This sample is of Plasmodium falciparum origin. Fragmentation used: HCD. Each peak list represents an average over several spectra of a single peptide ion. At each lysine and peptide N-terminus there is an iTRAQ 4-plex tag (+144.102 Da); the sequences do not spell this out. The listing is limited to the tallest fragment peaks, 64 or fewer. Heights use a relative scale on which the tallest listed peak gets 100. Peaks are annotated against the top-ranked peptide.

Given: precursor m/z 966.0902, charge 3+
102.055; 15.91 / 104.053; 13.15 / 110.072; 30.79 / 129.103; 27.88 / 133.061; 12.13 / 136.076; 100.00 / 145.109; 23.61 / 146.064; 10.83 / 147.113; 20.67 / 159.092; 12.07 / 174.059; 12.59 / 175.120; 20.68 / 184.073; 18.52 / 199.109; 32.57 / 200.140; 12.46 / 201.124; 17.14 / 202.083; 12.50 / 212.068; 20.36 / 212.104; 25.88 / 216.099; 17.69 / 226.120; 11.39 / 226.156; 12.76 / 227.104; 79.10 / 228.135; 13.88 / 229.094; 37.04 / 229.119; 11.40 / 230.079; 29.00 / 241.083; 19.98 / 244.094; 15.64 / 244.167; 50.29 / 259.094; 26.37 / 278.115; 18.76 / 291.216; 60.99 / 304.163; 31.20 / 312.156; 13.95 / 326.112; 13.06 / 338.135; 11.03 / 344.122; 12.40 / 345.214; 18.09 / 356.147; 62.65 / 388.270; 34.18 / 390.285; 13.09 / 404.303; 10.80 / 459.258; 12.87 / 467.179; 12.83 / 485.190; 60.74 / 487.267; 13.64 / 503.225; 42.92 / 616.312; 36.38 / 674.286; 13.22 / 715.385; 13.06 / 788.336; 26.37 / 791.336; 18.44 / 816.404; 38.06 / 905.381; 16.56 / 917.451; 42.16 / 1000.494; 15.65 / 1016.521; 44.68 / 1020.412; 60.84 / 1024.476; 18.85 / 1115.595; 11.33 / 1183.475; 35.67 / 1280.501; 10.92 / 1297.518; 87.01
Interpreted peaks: imm. Y (136.076) | b8 (1020.412) | b3 (503.225) | y2 (304.163) | b6 (788.336) | intact tag (145.109) | y1 (175.120) | y8 (1024.476) | imm. E (102.055) | b5 (674.286) | imm. M (104.053)
Match: DNEGNNMTSFYNNNINTNYLDER - 0.90
Calculated monoisotopic mass: 2895.2488 Da | Explained intensity: 22% | Order not shown by the fragments: D1-E3, G4-N5, M7-T8, S9-I15, N16-D21